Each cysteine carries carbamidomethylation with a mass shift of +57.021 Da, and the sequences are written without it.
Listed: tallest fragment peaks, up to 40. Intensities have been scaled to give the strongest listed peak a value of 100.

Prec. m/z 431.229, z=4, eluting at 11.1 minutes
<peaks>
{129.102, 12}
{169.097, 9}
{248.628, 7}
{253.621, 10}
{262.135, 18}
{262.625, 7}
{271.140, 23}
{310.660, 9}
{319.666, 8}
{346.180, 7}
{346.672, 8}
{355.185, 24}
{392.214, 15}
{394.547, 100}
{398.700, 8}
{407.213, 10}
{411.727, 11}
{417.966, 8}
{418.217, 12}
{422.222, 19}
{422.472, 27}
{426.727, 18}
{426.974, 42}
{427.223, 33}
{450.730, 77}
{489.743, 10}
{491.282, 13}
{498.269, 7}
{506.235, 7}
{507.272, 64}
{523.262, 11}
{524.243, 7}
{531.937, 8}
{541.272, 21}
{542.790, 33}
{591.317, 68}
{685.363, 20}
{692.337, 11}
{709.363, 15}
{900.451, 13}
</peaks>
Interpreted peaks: {"392.214": "y4", "491.282": "y5 +V", "685.363": "y7 +GH", "407.213": "y8 2+ +Q", "900.451": "y9 +S", "450.730": "y9 2+", "507.272": "y10 2+ +L", "542.790": "y11 2+ +A", "591.317": "y12 2+ +P", "394.547": "y12 3+", "531.937": "y16 3+", "541.272": "b5", "271.140": "b5 2+", "319.666": "b6 2+ +P", "709.363": "b7 +A", "355.185": "b7 2+", "411.727": "b8 2+ +L", "129.102": "y1-H2O", "398.700": "y8-NH3 2+", "498.269": "y10-H2O 2+", "523.262": "b5-H2O", "524.243": "b5-NH3", "262.135": "b5-H2O 2+", "262.625": "b5-NH3 2+", "310.660": "b6-H2O 2+", "692.337": "b7-NH3", "346.180": "b7-H2O 2+", "346.672": "b7-NH3 2+", "426.727": "parent-H2O 4+", "426.974": "parent-NH3 4+", "169.097": "PA internal", "427.223": "parent-NH3 4+ isotope"}
Sequence: KTHSSPALSQGHVTGSK (very high)
Formula: C72H120N24O25; Matched intensity: 88%; Cleavages seen: 9 of 16; Stretches of unproven order: T2-S5, G11-H12, T14-K17

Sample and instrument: Experimental condition: run type: standard. Fragmented by HCD. The peptides are synthetic standards.